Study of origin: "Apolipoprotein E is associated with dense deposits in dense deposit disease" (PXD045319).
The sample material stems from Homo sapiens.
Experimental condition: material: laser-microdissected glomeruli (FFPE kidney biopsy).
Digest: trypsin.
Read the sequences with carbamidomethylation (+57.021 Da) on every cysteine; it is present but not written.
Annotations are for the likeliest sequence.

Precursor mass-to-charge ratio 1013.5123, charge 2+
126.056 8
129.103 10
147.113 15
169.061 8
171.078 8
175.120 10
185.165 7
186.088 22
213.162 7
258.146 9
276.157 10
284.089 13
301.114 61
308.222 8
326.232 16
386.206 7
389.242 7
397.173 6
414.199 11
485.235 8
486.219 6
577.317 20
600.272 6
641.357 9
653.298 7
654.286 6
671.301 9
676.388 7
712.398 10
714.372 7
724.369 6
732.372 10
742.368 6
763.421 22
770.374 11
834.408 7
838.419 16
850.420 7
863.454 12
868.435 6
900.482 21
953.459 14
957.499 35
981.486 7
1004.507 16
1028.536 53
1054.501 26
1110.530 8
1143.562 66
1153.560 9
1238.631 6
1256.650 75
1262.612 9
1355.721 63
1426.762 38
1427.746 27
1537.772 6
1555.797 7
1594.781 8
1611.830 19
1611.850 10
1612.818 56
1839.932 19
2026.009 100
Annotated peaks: 147.113 [y1+], 276.157 [y2+], 389.242 [y3+], 577.317 [y5+], 676.388 [y6+], 763.421 [y7+], 900.482 [y8+], 957.499 [y9+], 1028.536 [y10+], 1143.562 [y11+], 1256.650 [y12+], 1355.721 [y13+], 1426.762 [y14+], 1555.797 [y15+], 1612.818 [y16+], 863.454 [y17++], 186.088 [b2+], 301.114 [b3+], 414.199 [b4+], 671.301 [b7+], 770.374 [b8+], 129.103 [y1-H2O+], 258.146 [y2-H2O+], 1238.631 [y12-H2O+], 1537.772 [y15-H2O+], 169.061 [b2-NH3+], 284.089 [b3-NH3+], 397.173 [b4-NH3+], 653.298 [b7-H2O+], 386.206 [a4+], 1004.507 [precursor-H2O++], 2026.009 [precursor+], 185.165 [internal VL-CO], 213.162 [internal VL]
Interpretation: GQDLGQ(deam)AVLDAGHSVSTLEK
Match probability: 0.98
Next best: none in contention
Modifications: deamidation on Q6
Molecular formula: C85H140N24O33
Monoisotopic mass: 2025.0015 Da
Error: +4.2 ppm
Backbone bonds with an ion: 17 of 19
Organism: Homo sapiens